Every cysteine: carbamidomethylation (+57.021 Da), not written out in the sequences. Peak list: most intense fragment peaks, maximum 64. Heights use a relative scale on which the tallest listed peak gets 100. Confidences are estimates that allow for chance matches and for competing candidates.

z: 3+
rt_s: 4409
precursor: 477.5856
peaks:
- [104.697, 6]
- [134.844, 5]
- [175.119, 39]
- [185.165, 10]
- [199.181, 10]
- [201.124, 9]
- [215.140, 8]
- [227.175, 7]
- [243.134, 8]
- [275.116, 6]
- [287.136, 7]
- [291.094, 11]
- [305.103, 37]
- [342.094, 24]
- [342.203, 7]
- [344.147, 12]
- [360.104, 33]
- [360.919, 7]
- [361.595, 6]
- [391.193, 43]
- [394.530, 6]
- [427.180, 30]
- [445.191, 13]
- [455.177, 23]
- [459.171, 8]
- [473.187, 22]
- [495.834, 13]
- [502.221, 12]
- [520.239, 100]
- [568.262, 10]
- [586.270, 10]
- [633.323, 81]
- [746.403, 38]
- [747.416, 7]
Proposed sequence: EDDILVLLESER
Confidence: confident, 99%
Elemental formula: C61H103N15O24; Calculated mass: 1429.7300 Da; Precursor error: +3.4 ppm; Bond coverage: 8 of 11; Species: Sordaria macrospora; Observed mass: 1429.735 Da
Peak annotations: 520.239 (y4) | 633.323 (y5) | 391.193 (y3) | 175.119 (y1) | 746.403 (y6) | 360.104 (b3) | 342.094 (b3-H2O) | 455.177 (b4-H2O) | 473.187 (b4) | 445.191 (a4) | 344.147 (int DDI) | 502.221 (y4-H2O) | 199.181 (int IL-CO) | 568.262 (b5-H2O) | 586.270 (b5) | 243.134 (int LE) | 215.140 (int LE-CO) | 227.175 (int IL) | 342.203 (int DIL) | 287.136 (y2-NH3)

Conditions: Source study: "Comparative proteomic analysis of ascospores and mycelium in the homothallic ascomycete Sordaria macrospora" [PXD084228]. Taxon: Sordaria macrospora. Recorded for this sample: genotype: wild type; medium: SWG medium. Proteins were digested with trypsin. Spectra were recorded on Q Exactive HF using HCD fragmentation.